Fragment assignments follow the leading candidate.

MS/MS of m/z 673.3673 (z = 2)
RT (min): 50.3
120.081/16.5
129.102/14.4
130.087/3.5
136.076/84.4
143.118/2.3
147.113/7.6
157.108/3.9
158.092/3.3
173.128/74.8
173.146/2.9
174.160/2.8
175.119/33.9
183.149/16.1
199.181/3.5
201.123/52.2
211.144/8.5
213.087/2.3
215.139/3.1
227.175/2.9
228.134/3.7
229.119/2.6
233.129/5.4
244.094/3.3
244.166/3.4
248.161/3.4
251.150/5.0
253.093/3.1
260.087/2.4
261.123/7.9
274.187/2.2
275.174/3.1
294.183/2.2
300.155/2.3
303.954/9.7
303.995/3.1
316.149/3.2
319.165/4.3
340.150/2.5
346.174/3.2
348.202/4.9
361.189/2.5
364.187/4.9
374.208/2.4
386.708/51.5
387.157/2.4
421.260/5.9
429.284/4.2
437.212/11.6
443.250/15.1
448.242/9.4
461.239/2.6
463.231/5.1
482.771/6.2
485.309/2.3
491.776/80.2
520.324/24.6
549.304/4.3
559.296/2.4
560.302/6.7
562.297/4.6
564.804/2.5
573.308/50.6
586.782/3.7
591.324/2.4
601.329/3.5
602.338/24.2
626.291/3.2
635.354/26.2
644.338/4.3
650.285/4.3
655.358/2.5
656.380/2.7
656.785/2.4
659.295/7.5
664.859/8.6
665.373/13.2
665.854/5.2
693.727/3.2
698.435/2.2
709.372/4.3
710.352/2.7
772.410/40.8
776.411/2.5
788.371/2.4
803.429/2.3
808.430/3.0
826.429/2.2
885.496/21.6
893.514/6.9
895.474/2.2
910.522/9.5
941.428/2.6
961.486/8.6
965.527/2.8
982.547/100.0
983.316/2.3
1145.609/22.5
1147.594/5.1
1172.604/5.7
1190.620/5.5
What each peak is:
mz,ion
175.119,y(1)
274.187,y(2)
421.260,y(3)
520.324,y(4)
635.354,y(5)
772.410,y(6)
386.708,y(6)(2+)
885.496,y(7)
443.250,y(7)(2+)
982.547,y(8)
491.776,y(8)(2+)
1145.609,y(9)
573.308,y(9)(2+)
201.123,b(2)
364.187,b(3)
461.239,b(4)
157.108,y(1)-18
158.092,y(1)-17
965.527,y(8)-17
482.771,y(8)-18(2+)
346.174,b(3)-18
173.128,a(2)
664.859,parent-17(2+)
183.149,int PL-28
211.144,int PL
233.129,int YP-28
251.150,int LH
253.093,int HD
261.123,int YP
348.202,int PLH
374.208,int IYP
463.231,int PLHD
562.297,int PLHDV
709.372,int PLHDVF
120.081,F immonium
136.076,Y immonium
Proposed peptide: SIYPLHDVFVR
Estimated probability: 99%
PTMs: none
Calculated monoisotopic mass: 1344.7190 Da
Explained intensity: 73%
Protein match: Small ribosomal subunit protein eS1 (RPS3A, P61247)
Residues: 203-213
Precursor neutral mass: 1344.720 Da

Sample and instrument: organism=Homo sapiens. Conditions of this sample: run type: blank. Peptides were produced with trypsin as the protease. MS/MS on Q Exactive HF, fragmentation by HCD.